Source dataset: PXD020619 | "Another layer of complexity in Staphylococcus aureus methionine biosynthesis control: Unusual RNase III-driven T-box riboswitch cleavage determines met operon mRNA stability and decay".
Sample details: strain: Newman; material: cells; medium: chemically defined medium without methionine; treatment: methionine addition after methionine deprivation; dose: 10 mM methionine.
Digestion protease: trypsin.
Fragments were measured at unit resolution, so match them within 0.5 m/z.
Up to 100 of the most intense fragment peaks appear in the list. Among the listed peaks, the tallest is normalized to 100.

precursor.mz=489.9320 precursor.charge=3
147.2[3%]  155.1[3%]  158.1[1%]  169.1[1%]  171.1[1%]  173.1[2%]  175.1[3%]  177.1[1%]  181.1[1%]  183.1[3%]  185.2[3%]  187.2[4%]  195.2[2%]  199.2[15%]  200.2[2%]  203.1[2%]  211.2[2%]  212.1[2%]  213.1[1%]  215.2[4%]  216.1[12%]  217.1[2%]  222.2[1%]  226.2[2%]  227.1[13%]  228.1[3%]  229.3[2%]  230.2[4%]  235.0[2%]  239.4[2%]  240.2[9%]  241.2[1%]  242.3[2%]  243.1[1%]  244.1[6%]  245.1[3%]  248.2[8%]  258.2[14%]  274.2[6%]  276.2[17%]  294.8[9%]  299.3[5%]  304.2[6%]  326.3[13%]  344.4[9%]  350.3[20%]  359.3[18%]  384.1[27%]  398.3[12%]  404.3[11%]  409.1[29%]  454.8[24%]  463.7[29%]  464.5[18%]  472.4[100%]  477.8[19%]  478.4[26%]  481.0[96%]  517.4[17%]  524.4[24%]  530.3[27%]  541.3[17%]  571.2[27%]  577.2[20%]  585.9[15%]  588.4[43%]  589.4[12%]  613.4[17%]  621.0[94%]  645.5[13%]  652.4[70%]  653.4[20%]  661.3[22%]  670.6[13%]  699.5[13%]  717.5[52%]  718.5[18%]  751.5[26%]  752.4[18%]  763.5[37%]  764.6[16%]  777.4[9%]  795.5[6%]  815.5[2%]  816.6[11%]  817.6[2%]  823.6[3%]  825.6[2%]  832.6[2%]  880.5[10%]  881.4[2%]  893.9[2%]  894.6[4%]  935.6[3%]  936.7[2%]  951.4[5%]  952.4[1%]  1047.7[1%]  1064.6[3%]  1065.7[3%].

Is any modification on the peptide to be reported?
Yes. Present: cyclisation to pyroglutamate on the N-terminus.

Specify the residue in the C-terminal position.
Lysine, K.

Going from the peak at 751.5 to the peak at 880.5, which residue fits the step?
Between the peaks lies a gap of 129.0, matching glutamate (E), for which the residue mass is 129.0.

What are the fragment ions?
* 147.2 = y1 +K
* 276.2 = y2 +E
* 404.3 = y3 +K
* 517.4 = y4 +L
* 588.4 = y5 +A
* 294.8 = y5^2+
* 717.5 = y6 +E
* 359.3 = y6^2+
* 240.2 = y6^3+
* 816.6 = y7 +V
* 409.1 = y7^2+
* 472.4 = y8^2+ +Q
* 169.1 = b2 +(-17.03)-QG
* 524.4 = b5 +LQN
* 652.4 = b6 +Q
* 751.5 = b7 +V
* 880.5 = b8 +E
* 951.4 = b9 +A
* 1064.6 = b10 +L
* 661.3 = b12^2+ +KE
* 258.2 = y2-18
* 699.5 = y6-18
* 589.4 = y5 iso1
* 653.4 = b6 iso1
* 718.5 = y6 iso1
* 817.6 = y7 iso1
* 881.4 = b8 iso1
* 952.4 = b9 iso1

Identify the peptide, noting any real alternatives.
1) (-17.03)-QGLQNQVEALKEK (confidence 0.99)

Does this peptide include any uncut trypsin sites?
The peptide has 1, after K11.